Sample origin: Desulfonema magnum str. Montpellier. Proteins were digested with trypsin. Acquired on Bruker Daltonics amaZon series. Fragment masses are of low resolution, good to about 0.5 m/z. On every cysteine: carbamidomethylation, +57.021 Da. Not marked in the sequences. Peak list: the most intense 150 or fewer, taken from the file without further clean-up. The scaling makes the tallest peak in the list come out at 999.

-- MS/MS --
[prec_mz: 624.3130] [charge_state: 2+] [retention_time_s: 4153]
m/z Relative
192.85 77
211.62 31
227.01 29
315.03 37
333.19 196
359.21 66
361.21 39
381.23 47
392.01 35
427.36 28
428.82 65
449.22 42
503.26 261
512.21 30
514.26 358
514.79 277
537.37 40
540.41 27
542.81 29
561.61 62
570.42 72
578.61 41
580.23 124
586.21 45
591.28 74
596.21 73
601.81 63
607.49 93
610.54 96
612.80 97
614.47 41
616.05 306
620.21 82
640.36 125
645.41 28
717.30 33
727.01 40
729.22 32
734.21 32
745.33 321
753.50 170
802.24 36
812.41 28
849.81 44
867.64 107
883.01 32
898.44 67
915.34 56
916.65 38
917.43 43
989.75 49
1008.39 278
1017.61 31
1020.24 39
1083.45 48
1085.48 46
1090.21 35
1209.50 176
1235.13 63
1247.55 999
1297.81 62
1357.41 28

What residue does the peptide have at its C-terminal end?
It is lysine (K).

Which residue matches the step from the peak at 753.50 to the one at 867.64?
Delta = 114.14; match: asparagine (N) (residue mass 114.04).

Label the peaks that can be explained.
m/z 333.19: y2 +WK
m/z 503.26: y4 +GL
m/z 640.36: y5 +H
m/z 753.50: y6 +L
m/z 867.64: y7 +N
m/z 514.26: y8^2+ +C
m/z 381.23: b3 +GYC
m/z 745.33: b6 +NLH
m/z 802.24: b7 +G
m/z 915.34: b8 +L
m/z 591.28: b5-NH3
m/z 898.44: b8-NH3
m/z 1083.45: b9-H2O
m/z 580.23: a5
m/z 717.30: a6

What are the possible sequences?
GYCNLHGLWK [near certain, 99%]